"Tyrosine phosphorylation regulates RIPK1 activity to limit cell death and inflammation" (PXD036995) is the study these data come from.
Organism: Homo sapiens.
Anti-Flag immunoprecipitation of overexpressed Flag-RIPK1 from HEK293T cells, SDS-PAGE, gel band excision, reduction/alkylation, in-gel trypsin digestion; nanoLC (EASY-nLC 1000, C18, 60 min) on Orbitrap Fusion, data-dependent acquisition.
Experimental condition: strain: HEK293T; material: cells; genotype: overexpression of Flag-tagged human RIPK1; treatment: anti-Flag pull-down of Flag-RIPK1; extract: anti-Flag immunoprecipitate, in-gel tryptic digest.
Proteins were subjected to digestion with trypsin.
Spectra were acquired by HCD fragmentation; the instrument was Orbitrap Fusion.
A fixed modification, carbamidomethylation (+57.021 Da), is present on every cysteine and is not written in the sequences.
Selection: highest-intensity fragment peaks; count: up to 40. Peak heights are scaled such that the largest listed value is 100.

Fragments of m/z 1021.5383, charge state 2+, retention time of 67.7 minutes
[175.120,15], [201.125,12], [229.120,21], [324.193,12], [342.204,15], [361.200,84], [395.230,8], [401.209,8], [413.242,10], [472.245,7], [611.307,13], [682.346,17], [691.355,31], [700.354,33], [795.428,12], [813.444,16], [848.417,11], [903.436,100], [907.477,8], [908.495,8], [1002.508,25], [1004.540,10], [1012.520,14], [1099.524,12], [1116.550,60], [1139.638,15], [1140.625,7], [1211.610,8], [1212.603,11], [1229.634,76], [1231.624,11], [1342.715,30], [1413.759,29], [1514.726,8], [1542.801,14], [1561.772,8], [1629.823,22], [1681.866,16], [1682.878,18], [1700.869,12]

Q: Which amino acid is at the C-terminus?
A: Arginine, written R.

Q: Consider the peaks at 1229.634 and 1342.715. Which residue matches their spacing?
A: The difference is 113.081, which corresponds to leucine or isoleucine (L/I), residue mass 113.084.

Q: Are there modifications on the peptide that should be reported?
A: No modification to report.

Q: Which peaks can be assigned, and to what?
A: 175.120 is y1 +R | 361.200 is y2 +W | 691.355 is y5 +KSD | 903.436 is y7 +PD | 1002.508 is y8 +V | 1116.550 is y9 +N | 1229.634 is y10 +L | 1342.715 is y11 +I | 1413.759 is y12 +A | 1542.801 is y13 +E | 1629.823 is y14 +S | 1700.869 is y15 +A | 907.477 is y16++ +L | 229.120 is b2 +EV | 342.204 is b3 +L | 413.242 is b4 +A | 700.354 is b7 +SEA | 813.444 is b8 +I | 1139.638 is b11 +LNV | 1681.866 is b16 | 1099.524 is y9-NH3 | 1212.603 is y10-NH3 | 324.193 is b3-H2O | 395.230 is b4-H2O | 611.307 is b6-H2O | 682.346 is b7-H2O | 795.428 is b8-H2O | 201.125 is a2 | 401.209 is LASE internal | 1682.878 is b16 isotope

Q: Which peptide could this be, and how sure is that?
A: EVLASEAILNVPDKSDWR
Probability: 99%

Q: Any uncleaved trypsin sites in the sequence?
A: Cleavage did not occur after K14; the total is 1.

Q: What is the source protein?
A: CWF19-like protein 1 (CWF19L1, Q69YN2), residues 492 to 509.